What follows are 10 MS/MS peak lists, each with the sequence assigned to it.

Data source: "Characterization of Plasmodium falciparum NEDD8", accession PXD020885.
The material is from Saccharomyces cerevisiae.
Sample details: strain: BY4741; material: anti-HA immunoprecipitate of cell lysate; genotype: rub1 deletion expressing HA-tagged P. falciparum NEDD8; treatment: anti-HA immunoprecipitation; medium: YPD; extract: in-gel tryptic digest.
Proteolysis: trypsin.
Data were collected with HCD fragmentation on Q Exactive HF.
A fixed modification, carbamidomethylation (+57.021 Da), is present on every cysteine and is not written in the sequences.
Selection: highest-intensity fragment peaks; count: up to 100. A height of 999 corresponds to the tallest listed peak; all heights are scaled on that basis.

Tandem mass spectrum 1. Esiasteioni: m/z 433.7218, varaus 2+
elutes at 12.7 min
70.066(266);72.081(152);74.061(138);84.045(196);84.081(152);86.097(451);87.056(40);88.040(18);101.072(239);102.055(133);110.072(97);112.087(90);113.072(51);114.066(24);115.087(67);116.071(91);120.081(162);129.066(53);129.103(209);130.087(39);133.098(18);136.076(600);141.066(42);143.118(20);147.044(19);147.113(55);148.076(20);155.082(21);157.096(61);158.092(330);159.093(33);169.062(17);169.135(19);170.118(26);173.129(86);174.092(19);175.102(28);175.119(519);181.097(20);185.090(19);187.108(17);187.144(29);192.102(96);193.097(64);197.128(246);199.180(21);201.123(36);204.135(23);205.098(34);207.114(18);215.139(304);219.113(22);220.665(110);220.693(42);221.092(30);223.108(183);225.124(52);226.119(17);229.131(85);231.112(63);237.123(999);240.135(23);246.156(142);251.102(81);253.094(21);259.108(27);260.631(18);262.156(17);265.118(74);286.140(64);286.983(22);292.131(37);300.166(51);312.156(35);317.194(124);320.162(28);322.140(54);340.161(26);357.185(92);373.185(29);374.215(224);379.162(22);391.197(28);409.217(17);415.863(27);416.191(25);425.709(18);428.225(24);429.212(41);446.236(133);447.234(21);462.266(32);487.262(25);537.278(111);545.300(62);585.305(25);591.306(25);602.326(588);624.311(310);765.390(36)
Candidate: TYGVEAAR
Est. probability: 0.99
Bond coverage: 7 of 7
Protein match: DNA-directed RNA polymerase I subunit RPA190 (RPA190, P10964)
Peaks accounted for: 237.123 a2; 136.076 imm(Y); 602.326 y6; 175.119 y1; 158.092 y1-NH3; 129.103 GV-CO internal; 84.045 imm(E-H2O); 72.081 imm(V); 246.156 y2; 74.061 a1; 446.236 y4; 102.055 imm(E); 317.194 y3; 112.087 imm(R-NH3); 229.131 y2-NH3; 265.118 b2; 193.097 YG-CO internal; 286.140 GVE internal; 545.300 y5; 157.096 GV internal; 322.140 b3; 300.166 y3-NH3; 429.212 y4-NH3; 765.390 y7; 221.092 YG internal; 320.162 YGV internal; 585.305 y6-NH3; 428.225 y4-H2O

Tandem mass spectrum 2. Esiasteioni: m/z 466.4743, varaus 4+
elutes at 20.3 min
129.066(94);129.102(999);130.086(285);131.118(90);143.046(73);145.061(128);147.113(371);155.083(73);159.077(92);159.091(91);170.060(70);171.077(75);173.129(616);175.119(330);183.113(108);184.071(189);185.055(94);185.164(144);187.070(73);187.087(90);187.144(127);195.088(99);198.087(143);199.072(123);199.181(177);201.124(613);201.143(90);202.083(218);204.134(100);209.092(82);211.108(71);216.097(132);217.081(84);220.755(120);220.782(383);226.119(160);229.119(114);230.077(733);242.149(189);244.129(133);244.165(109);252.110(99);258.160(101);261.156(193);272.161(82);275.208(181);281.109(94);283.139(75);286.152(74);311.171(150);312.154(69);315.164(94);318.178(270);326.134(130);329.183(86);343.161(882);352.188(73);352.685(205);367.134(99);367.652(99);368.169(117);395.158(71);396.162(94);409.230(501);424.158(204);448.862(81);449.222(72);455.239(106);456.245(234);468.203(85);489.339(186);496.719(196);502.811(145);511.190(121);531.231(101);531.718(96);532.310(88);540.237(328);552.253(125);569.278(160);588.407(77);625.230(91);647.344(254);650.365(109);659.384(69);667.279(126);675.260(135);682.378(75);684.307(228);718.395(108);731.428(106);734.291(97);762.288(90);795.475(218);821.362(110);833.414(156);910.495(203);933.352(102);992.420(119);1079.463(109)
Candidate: NDILQSLSGGGHDNHGNK
Est. probability: 0.99
Bond coverage: 13 of 17
Protein match: Cell division control protein 53 (CDC53, Q12018)
Peaks accounted for: 129.102 y1-H2O; 343.161 b3; 230.077 b2; 147.113 y1; 540.237 y11^2; 130.086 y1-NH3; 318.178 y3; 456.245 b4; 684.307 y6; 202.083 a2; 424.158 GHDN internal; 496.719 y10^2; 261.156 y2; 569.278 y5; 311.171 LQS-H2O internal; 244.129 y2-NH3; 326.134 b3-NH3; 667.279 y6-NH3; 552.253 y5-NH3; 992.420 y10; 821.362 y7; 1079.463 y11; 455.239 y4; 531.231 y11-H2O^2; 367.134 HDN internal; 252.110 GGH internal; 531.718 y11-NH3^2; 315.164 a3; 329.183 LQS internal; 468.203 y9^2

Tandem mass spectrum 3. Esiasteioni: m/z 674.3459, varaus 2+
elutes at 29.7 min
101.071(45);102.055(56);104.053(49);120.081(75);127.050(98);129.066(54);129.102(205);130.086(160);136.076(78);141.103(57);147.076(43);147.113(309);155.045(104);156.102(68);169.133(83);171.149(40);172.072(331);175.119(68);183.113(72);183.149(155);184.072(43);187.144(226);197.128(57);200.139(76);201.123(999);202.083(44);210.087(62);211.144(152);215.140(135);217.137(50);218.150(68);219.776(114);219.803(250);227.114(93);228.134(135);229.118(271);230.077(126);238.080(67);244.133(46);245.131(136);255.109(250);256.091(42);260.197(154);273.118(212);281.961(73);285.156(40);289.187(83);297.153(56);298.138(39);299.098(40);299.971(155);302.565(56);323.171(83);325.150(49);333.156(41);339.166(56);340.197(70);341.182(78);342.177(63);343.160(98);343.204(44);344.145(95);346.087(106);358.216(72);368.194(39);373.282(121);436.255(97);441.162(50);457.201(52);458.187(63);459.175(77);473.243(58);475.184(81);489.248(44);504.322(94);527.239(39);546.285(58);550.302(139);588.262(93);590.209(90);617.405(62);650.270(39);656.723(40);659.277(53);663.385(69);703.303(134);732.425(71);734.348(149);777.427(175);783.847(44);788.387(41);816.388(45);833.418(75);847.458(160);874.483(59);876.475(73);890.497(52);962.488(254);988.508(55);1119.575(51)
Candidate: DINDININFAAK
Est. probability: 0.90
Bond coverage: 10 of 11
Protein match: F-box protein DAS1 (DAS1, P47005)
Peaks accounted for: 201.123 a2; 147.113 y1; 229.118 b2; 129.102 y1-H2O; 777.427 y7; 130.086 y1-NH3; 550.302 y5; 343.160 b3; 436.255 y4; 289.187 y3; 200.139 y2-H2O; 120.081 imm(F); 663.385 y6; 218.150 y2; 342.177 NIN internal; 458.187 b4; 988.508 y9-NH3; 890.497 y8; 457.201 NDIN internal; 1119.575 y10; 441.162 b4-NH3; 325.150 b3-H2O; 489.248 NINF internal; 333.156 NFA internal

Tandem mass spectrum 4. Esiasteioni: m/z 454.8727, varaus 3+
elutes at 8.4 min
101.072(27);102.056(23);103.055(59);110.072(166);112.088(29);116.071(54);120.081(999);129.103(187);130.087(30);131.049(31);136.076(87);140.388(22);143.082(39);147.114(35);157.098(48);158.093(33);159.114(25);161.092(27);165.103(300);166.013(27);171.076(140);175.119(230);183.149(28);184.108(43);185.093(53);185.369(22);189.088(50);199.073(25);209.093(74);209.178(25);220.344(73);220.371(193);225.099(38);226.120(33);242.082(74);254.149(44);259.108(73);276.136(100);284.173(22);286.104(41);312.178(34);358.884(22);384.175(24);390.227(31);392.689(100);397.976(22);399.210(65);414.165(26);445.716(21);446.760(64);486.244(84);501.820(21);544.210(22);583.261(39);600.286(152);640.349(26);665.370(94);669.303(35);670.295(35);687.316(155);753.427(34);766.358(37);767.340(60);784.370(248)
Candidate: FQSTDPSNSSHR
Est. probability: 0.99
Bond coverage: 8 of 11
Protein match: General negative regulator of transcription subunit 5 (NOT5, Q12514)
Peaks accounted for: 120.081 imm(F); 784.370 y7; 175.119 y1; 110.072 imm(H); 687.316 y6; 600.286 y5; 171.076 ST-H2O internal; 276.136 b2; 392.689 y7^2; 486.244 y4; 259.108 b2-NH3; 399.210 y3; 767.340 y7-NH3; 185.093 PS internal; 189.088 ST internal; 157.098 PS-CO internal; 583.261 y5-NH3; 225.099 SH internal; 766.358 y7-H2O; 669.303 y6-H2O; 670.295 y6-NH3; 312.178 y2; 158.093 y1-NH3; 112.088 imm(R-NH3); 101.072 imm(Q); 161.092 ST-CO internal; 414.165 DPSN internal; 384.175 y7-NH3^2

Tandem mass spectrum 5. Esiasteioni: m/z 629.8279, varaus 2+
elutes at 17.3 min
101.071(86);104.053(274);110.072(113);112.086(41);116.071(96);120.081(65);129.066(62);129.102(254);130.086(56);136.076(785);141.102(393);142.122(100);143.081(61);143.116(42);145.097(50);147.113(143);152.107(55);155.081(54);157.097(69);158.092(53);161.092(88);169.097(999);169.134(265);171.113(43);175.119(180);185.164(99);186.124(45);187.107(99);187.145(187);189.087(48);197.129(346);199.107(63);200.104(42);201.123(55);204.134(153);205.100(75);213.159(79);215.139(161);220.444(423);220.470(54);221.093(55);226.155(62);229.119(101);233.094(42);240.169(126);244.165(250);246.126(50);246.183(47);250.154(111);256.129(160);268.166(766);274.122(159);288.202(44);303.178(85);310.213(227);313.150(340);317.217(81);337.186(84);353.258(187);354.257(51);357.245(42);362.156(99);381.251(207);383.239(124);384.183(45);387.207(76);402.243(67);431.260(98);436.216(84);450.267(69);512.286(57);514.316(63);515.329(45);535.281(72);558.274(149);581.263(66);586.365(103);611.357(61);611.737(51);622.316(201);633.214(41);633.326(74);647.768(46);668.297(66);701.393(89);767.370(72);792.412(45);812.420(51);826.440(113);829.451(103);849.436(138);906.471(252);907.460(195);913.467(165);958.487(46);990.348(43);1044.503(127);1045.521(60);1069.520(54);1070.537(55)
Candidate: LTMSGGSIEHVK
Est. probability: 0.90
Bond coverage: 7 of 11
Protein match: NEDD8-conjugating enzyme UBC12 (UBC12, P52491)
Peaks accounted for: 197.129 b2-H2O; 104.053 imm(M); 129.102 y1-H2O; 187.145 a2; 913.467 y9; 215.139 b2; 147.113 y1; 1044.503 y10; 383.239 y3; 110.072 imm(H); 826.440 y8; 512.286 y4; 130.086 y1-NH3; 246.183 y2

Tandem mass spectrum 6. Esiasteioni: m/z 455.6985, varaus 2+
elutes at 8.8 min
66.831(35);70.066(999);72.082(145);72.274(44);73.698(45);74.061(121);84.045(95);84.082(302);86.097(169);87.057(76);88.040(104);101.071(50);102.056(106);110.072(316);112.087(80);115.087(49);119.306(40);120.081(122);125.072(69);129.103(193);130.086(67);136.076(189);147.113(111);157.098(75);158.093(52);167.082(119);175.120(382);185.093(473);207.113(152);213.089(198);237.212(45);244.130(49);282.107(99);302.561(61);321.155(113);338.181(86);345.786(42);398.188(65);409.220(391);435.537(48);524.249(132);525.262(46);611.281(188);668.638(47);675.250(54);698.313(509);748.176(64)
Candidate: DPSSDAYR
Est. probability: 0.99
Bond coverage: 7 of 7
Protein match: Eukaryotic translation initiation factor 3 subunit G (TIF35, Q04067)
Peaks accounted for: 70.066 imm(P); 698.313 y6; 185.093 a2; 409.220 y3; 175.120 y1; 213.089 b2; 136.076 imm(Y); 611.281 y5; 524.249 y4; 321.155 y2-NH3; 88.040 a1; 282.107 b3-H2O; 338.181 y2; 112.087 imm(R-NH3); 398.188 y7^2; 158.093 y1-NH3

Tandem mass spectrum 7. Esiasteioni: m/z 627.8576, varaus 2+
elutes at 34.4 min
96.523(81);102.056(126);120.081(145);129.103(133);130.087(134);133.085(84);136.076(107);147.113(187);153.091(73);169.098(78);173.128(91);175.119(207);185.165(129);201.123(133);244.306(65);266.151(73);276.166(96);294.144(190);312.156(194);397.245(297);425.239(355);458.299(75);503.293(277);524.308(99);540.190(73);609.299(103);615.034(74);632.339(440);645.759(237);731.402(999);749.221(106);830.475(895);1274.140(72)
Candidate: [Gln->pyro-Glu]-QTVIVVENLTR
Est. probability: 0.99
Bond coverage: 7 of 10
Protein match: [NU+] prion formation protein 1 (NEW1, Q08972)
Peaks accounted for: 731.402 y6; 830.475 y7; 632.339 y5; 425.239 b4; 397.245 a4; 503.293 y4; 175.119 y1; 312.156 b3; 294.144 b3-H2O; 201.123 TV internal; 102.056 imm(E); 524.308 b5; 276.166 y2; 173.128 TV-CO internal

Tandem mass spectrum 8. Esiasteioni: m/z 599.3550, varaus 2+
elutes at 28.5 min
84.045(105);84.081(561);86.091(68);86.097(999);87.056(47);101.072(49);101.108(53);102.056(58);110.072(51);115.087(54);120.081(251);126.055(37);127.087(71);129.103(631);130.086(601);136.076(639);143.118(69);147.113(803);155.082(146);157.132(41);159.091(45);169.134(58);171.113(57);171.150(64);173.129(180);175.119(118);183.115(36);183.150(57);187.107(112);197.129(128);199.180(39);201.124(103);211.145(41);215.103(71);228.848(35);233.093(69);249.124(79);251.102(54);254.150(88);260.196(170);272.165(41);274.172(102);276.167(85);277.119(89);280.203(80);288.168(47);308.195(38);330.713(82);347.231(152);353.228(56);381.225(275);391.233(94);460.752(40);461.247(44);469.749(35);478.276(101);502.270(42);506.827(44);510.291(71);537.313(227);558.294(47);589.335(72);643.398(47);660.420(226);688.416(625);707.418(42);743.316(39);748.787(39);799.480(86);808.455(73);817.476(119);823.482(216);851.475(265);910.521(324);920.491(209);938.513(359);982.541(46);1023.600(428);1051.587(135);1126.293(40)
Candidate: [Gln->pyro-Glu]-QIRPPIYSLK
Est. probability: 0.99
Bond coverage: 7 of 9
Peaks accounted for: 86.097 imm(L/I); 147.113 y1; 136.076 imm(Y); 129.103 y1-H2O; 688.416 b6; 130.086 y1-NH3; 84.081 imm(K-NH3); 1023.600 a9; 938.513 b8; 381.225 b3; 851.475 b7; 660.420 a6; 823.482 a7; 920.491 b8-H2O; 173.129 SL-CO internal; 260.196 y2; 347.231 y3; 1051.587 b9; 197.129 a2; 817.476 y7; 84.045 a1; 201.124 SL internal; 478.276 b4; 799.480 y7-H2O; 510.291 y4; 233.093 YS-H2O internal; 183.150 PI-CO internal; 353.228 a3; 251.102 YS internal; 101.108 imm(K); 101.072 imm(Q); 288.168 b5^2; 558.294 b5-NH3; 461.247 b4-NH3; 211.145 PI internal; 460.752 b8-H2O^2; 308.195 PPI internal; 183.115 SL-H2O internal; 469.749 b8^2

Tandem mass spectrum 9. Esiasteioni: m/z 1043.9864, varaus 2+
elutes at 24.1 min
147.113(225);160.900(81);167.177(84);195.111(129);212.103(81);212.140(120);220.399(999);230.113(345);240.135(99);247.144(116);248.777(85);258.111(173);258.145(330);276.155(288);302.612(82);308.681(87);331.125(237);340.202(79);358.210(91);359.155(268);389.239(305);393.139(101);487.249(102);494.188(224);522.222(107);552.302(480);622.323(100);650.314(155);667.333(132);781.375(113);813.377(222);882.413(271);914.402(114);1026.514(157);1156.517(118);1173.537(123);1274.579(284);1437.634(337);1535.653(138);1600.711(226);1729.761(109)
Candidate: KTQEYYTQYTNDYLEK
Est. probability: 0.99
Bond coverage: 12 of 15
Protein match: Cell division control protein 53 (CDC53, Q12018)
Peaks accounted for: 552.302 y4; 230.113 TQ internal; 1437.634 y11; 258.145 y2-H2O; 389.239 y3; 276.155 y2; 1274.579 y10; 882.413 y7; 359.155 TQE internal; 331.125 TND internal; 1600.711 y12; 147.113 y1; 494.188 YTND internal; 813.377 b6; 258.111 QE internal; 650.314 b5; 1535.653 b12; 667.333 y5; 1173.537 y9; 212.140 b2-H2O; 1156.517 y9-NH3; 781.375 y6; 1729.761 y13; 522.222 TQEY internal; 487.249 b4; 393.139 NDY internal; 622.323 a5; 358.210 b3; 212.103 TQ-H2O internal; 340.202 b3-H2O

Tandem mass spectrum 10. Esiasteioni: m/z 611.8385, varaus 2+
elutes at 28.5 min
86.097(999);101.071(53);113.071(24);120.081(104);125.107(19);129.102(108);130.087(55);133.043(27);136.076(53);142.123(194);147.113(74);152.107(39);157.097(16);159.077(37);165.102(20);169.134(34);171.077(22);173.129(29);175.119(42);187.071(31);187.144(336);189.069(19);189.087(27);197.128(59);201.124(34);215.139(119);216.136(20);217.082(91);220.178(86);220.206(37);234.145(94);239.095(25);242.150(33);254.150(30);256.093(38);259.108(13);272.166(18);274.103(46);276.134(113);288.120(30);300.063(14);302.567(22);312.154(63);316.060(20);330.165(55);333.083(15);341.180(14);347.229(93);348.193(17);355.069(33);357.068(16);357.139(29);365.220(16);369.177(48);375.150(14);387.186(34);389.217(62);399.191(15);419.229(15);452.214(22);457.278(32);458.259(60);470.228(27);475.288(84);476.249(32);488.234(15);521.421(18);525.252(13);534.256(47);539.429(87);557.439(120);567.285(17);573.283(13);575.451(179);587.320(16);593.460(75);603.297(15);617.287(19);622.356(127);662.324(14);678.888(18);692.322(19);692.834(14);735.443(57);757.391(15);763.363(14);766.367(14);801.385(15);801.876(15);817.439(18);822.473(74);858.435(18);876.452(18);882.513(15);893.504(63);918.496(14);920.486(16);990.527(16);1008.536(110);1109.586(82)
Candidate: ITDASLFQLSK
Est. probability: 0.99
Bond coverage: 10 of 10
Protein match: SCF E3 ubiquitin ligase complex F-box protein GRR1 (GRR1, P24814)
Peaks accounted for: 86.097 imm(L/I); 187.144 a2; 622.356 y5; 215.139 b2; 276.134 FQ internal; 1008.536 y9; 129.102 y1-H2O; 120.081 imm(F); 234.145 y2; 347.229 y3; 217.082 TD internal; 475.288 y4; 1109.586 y10; 147.113 y1; 822.473 y7; 893.504 y8; 312.154 b3-H2O; 389.217 LFQ internal; 458.259 y4-NH3; 197.128 b2-H2O; 735.443 y6; 130.087 y1-NH3; 330.165 b3; 101.071 imm(Q); 274.103 DAS internal; 256.093 DAS-H2O internal; 159.077 AS internal; 201.124 SL internal; 387.186 DASL internal; 242.150 QL internal; 476.249 SLFQ internal; 457.278 y4-H2O; 187.071 DA internal; 288.120 TDA internal; 173.129 SL-CO internal; 470.228 b5-H2O; 189.087 TD-CO internal; 216.136 y2-H2O; 858.435 b8-H2O; 876.452 b8; 348.193 SLF internal; 990.527 y9-H2O; 488.234 b5; 419.229 ASLF internal; 375.150 TDAS internal